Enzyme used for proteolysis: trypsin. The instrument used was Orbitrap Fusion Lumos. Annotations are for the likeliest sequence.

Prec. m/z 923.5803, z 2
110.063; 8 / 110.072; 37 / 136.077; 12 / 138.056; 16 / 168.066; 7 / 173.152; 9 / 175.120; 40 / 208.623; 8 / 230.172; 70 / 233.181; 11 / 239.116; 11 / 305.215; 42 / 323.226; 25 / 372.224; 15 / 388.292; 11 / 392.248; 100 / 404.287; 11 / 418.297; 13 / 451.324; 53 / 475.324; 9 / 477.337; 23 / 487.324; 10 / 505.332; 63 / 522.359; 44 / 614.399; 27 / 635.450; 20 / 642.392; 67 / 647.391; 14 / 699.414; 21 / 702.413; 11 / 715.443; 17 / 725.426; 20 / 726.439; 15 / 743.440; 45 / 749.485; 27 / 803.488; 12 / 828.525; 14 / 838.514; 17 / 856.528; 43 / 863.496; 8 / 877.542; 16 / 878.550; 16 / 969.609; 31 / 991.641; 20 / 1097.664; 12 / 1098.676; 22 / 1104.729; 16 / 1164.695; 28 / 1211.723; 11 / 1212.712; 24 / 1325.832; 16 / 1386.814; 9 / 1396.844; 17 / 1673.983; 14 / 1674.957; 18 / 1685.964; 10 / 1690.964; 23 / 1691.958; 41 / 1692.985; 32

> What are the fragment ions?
{"451.324": "y(1) +K(+304.21)", "522.359": "y(2) +A", "635.450": "y(3) +L", "749.485": "y(4) +N", "877.542": "y(5) +Q", "392.248": "b(1) +(+304.21)-S", "505.332": "b(2) +I", "642.392": "b(3) +H", "743.440": "b(4) +T", "856.528": "b(5) +L", "969.609": "b(6) +L", "1097.664": "b(7) +Q", "1211.723": "b(8) +N", "487.324": "b(2)-H2O", "725.426": "b(4)-H2O", "838.514": "b(5)-H2O", "477.337": "a(2)", "614.399": "a(3)", "715.443": "a(4)", "828.525": "a(5)", "239.116": "internal-HT", "110.072": "imm(H)", "305.215": "tag ion", "878.550": "y(5)+i"}

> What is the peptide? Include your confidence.
(+304.21)-SIHTLLQNLAK(+304.21) (high, 99%)

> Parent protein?
BDNF/NT-3 growth factors receptor (Ntrk2, P15209), residues 801 to 811.

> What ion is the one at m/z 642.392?
The identity of the m/z 642.392 peak is b(3): the first 3 residues (SIH), charge 1+.

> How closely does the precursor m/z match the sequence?
Using the theoretical m/z of 923.5739, one obtains an error of +6.9 ppm.